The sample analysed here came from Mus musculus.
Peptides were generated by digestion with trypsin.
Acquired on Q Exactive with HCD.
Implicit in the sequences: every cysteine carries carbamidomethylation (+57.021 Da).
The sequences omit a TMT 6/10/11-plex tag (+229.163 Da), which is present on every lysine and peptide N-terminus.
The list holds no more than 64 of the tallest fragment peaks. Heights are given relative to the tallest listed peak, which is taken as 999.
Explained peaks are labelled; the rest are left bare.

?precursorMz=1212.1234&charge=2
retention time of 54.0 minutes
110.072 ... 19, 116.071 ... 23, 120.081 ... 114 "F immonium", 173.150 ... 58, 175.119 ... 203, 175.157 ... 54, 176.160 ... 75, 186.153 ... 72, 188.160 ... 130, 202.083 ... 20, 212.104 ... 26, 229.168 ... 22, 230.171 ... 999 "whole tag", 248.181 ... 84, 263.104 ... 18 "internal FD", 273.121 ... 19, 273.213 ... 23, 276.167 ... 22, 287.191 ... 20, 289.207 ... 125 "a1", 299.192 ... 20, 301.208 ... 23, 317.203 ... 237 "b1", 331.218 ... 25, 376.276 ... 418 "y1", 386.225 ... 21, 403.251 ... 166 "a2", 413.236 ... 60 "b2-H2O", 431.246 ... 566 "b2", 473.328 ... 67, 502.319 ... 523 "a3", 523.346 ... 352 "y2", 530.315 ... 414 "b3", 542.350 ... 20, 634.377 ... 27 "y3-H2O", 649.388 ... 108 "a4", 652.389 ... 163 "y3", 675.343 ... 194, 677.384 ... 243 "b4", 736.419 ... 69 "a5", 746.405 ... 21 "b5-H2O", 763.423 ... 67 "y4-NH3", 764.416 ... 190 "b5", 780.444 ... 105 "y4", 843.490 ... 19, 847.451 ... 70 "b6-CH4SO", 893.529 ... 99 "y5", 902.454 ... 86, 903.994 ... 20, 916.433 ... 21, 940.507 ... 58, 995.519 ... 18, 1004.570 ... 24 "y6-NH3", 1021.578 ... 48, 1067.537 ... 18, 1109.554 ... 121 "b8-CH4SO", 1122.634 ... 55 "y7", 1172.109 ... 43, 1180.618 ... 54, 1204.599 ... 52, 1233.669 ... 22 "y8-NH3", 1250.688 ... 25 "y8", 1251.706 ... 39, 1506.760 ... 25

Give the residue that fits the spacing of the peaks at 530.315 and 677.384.
Gap of 147.069 observed, consistent with residue mass 147.068 for phenylalanine (F).

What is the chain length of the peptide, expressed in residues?
The peptide has 16 residues.

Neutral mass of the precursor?
Applying (m/z − 1.00728) × 2 yields 2422.232 Da.

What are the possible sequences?
SNVFSM[+15.9949]FDQTQIQEFK (99%)

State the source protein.
Myosin regulatory light chain 11 (Myl11, P97457), residues 16 to 31.

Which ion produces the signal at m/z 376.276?
Identity of m/z 376.276: y1 - the last residue (K), charge 1+.